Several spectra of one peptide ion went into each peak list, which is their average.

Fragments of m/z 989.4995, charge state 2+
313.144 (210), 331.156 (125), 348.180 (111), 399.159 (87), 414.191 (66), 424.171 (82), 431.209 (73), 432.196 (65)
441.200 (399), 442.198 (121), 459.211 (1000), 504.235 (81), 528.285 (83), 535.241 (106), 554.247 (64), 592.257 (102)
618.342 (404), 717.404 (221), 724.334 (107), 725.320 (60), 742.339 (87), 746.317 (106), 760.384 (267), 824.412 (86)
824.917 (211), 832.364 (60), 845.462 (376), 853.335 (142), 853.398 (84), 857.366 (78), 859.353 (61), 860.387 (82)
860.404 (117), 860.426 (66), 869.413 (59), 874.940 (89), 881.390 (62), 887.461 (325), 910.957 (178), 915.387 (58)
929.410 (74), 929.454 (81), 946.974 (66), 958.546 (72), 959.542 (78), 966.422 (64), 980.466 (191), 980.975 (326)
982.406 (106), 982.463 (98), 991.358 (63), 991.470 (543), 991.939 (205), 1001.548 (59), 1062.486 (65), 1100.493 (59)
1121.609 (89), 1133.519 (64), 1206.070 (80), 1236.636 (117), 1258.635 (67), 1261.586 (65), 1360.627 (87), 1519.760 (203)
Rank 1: TGATQPWDYIQVGDTVVK - 99%
Elemental formula: C89H136N22O29; Intensity explained: 55%; Order taken from the database: T1-A3, P6-W7, G13-K18
Matched peaks: b4-H2O (313.144); b4 (331.156); int PWD (399.159); b5-H2O (441.200); b5-NH3 (442.198); b5 (459.211); y6 (618.342); y7 (717.404); b7-H2O (724.334); b7-NH3 (725.320); b7 (742.339); y13²⁺ (760.384); y14²⁺ (824.412); y8 (845.462); b8 (857.366); y15²⁺ (874.940); y9 (958.546); y9 isotope (959.542); precursor-H2O²⁺ (980.466); precursor-NH3²⁺ (980.975); y10 (1121.609); b10 (1133.519); y11 (1236.636); b11 (1261.586); b12 (1360.627); y13 (1519.760)

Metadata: This sample is of Zea mays origin. The technique used to fragment the peptides was CID.